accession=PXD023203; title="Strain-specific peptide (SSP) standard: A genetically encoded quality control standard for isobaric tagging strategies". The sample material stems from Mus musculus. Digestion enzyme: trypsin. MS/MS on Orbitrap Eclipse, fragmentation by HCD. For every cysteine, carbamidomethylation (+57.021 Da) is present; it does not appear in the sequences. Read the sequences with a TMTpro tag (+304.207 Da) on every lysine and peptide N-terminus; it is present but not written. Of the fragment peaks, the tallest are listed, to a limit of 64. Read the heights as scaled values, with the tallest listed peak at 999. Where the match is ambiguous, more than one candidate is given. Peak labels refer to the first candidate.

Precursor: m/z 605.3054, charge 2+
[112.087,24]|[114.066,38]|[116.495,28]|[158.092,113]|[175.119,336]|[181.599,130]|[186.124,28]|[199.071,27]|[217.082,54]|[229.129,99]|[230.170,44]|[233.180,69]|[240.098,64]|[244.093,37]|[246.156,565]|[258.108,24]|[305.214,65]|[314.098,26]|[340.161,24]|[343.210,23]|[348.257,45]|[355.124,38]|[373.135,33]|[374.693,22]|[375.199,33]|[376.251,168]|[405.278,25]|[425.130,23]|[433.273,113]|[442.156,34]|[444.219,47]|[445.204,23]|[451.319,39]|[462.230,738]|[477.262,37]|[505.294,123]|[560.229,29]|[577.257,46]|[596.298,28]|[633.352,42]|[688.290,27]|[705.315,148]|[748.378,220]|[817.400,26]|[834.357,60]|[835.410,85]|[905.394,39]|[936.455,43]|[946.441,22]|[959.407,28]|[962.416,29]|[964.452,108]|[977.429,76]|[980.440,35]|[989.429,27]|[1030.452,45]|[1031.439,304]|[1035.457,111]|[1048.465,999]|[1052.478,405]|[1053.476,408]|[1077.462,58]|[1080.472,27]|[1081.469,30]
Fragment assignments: imm(R-NH3) at 112.087, y1-NH3 at 158.092, y1 at 175.119, int(SE-H2O) at 199.071, int(SE) at 217.082, y2-NH3 at 229.129, int(EQ-H2O) at 240.098, int(QD) at 244.093, y2 at 246.156, int(EQ) at 258.108, tag ion at 305.214, a1 at 348.257, int(EQD-H2O) at 355.124, int(EQD) at 373.135, y3 at 375.199, b1 at 376.251, y4-H2O at 444.219, y4-NH3 at 445.204, y4 at 462.230, b2 at 505.294, y5-NH3 at 560.229, y5 at 577.257, precursor-H2O++ at 596.298, b3 at 633.352, y6-NH3 at 688.290, y6 at 705.315, b4 at 748.378, b5-H2O at 817.400, y7 at 834.357, b5 at 835.410, a6 at 936.455, b6-H2O at 946.441, b6 at 964.452
Call: AEQDSEAR
Match confidence: 0.99
Mods: only the fixed ones
Calculated mass: 1208.5958 Da
Precursor mass error: +0.4 ppm
Share of listed intensity explained: 52%
Bonds covered: 7 of 7
Species: Mus musculus